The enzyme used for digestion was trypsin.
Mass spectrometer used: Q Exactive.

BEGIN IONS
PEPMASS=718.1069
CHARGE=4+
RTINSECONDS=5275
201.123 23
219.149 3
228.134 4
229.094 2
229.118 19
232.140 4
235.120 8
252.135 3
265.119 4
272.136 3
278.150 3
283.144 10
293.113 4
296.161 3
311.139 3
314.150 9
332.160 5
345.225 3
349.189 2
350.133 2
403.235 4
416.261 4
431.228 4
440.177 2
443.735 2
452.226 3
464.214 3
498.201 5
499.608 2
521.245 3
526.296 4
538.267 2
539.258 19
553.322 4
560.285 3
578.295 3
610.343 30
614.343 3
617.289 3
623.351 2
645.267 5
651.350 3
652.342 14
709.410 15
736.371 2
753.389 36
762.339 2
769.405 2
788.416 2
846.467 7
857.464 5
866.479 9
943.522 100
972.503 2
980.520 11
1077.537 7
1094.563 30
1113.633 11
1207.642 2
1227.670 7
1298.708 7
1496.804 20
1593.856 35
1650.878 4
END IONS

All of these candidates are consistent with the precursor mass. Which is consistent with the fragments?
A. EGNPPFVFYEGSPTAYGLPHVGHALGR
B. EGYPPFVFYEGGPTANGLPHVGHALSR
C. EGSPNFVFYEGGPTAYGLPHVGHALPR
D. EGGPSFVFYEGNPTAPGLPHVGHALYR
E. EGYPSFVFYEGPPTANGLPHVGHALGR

(E)
How many b and y ions match? 9 for A, 1 for B, 0 for C, 2 for D and 17 for E.

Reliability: secure
Annotated peaks: 943.522 (y9), 1593.856 (y16), 610.343 (y6), 1496.804 (y15), 709.410 (y7), 1113.633 (y11), 283.144 (FY-CO internal), 314.150 (PSF-H2O internal), 235.120 (PH internal), 1227.670 (y12), 846.467 (y8), 1298.708 (y13), 332.160 (PSF internal), 416.261 (y4), 232.140 (y2), 553.322 (y5), 1650.878 (y17), 293.113 (YE internal), 431.228 (PSFV internal), 265.119 (YE-CO internal), 345.225 (y3), 278.150 (PPT-H2O internal), 252.135 (GPP internal), 311.139 (FY internal), 614.343 (y12++), 578.295 (PSFVF internal), 296.161 (PPT internal), 499.608 (y15+++), 350.133 (b3), 762.339 (b7-H2O)
Another precursor seems to contribute: DLINNLTLSYNR [z=2] - 229.118 (b2), 452.226 (y3), 539.258 (y4), 652.342 (y5), 753.389 (y6), 980.520 (y8), 1094.563 (y9), 1207.642 (y10)